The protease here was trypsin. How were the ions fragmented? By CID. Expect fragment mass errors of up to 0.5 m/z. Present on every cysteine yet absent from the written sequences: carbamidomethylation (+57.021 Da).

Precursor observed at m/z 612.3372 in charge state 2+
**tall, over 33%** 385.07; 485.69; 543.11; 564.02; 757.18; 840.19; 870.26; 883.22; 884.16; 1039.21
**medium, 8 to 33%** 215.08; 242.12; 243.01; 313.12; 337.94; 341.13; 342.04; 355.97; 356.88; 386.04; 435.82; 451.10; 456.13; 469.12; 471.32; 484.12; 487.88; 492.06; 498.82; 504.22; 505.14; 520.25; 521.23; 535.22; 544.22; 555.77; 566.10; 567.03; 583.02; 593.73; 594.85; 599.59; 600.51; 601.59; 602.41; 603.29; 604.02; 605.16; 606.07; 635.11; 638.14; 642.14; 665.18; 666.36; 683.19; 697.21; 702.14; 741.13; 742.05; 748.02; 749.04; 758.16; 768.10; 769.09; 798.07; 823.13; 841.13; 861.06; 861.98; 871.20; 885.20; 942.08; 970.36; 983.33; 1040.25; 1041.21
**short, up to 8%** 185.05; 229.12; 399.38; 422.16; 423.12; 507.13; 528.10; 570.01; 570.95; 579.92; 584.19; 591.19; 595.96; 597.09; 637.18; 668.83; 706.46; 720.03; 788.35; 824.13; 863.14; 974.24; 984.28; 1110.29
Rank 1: IAGVDYTPFLK
Chance of being right: 99%
Elemental formula: C59H90N12O16 | Precursor error: +0.1 ppm | Bonds covered: 6 of 10 | Measured neutral mass: 1222.660 Da | Order taken from the database: G3-V4, P8-K11
Ions assigned: 185.05: b2, 341.13: b4, 385.07: y6 2+, 456.13: b5, 504.22: y4, 520.25: y9 2+, 555.77: y10 2+, 603.29: parent-H2O 2+, 605.16: y5, 606.07: y5 13C, 702.14: b7-H2O, 720.03: b7, 768.10: y6, 769.09: y6 13C, 883.22: y7, 884.16: y7 13C, 1039.21: y9, 1040.25: y9 13C, 1110.29: y10